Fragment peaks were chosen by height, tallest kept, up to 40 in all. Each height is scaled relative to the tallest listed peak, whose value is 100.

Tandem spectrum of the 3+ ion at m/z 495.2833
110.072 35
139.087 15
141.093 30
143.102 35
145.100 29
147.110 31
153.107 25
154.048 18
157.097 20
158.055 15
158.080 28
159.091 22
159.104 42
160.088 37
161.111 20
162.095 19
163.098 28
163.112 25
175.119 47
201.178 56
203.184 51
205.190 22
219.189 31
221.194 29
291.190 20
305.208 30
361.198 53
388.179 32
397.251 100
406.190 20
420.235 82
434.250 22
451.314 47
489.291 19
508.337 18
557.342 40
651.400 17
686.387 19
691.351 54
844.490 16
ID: [iTRAQ8plex]-DVGDWRK[iTRAQ8plex]
Estimated confidence: moderate
Also possible: n/a
Measured neutral mass: 1482.828 Da
Peak assignments:
imm(W): 159.09
y3++: 397.25
b1: 420.24
y1: 451.31
parent-H2O+++: 489.29
b4: 691.35

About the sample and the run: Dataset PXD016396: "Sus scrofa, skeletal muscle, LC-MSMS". The biological material was derived from Sus scrofa domesticus. Sample conditions: run type: fraction series; strain: Duroc x Landrace x Large White crossbred; material: longissimus dorsi skeletal muscle; multiplexed diets: control (1.31% lysine), lysine deficiency (0.83% lysine), lysine rescue, pooled reference; fraction: 12. The proteins had been digested by trypsin. The measurements used Orbitrap Fusion as the mass spectrometer and HCD for fragmentation.